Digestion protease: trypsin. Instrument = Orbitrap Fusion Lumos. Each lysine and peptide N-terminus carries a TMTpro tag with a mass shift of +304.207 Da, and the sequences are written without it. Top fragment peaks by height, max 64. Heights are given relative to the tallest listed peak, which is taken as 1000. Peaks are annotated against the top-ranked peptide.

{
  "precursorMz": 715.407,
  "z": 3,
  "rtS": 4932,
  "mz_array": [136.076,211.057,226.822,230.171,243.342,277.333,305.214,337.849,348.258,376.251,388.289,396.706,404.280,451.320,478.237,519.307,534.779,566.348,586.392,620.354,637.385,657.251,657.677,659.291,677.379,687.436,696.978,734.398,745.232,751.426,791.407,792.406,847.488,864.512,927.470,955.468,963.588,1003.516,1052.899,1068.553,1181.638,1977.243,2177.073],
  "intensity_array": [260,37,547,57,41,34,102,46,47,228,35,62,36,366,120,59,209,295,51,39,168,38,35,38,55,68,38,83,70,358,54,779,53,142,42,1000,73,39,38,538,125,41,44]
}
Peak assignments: 451.320 (y1); 566.348 (y2); 637.385 (y3); 751.426 (y4); 864.512 (y5); 963.588 (y6); 404.280 (b1); 519.307 (b2); 620.354 (b3); 677.379 (b4); 792.406 (b5); 955.468 (b6); 1068.553 (b7); 1181.638 (b8); 734.398 (y4-NH3); 847.488 (y5-NH3); 927.470 (a6); 136.076 (imm(Y)); 305.214 (intact tag)
Peptide call: VDTGDYIIVLNADK 99%
Chemical formula: C84[13C]14H160N18[15N]4O30
Backbone bonds with an ion: 13 of 13
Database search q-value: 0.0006
Residues the ladder does not order: none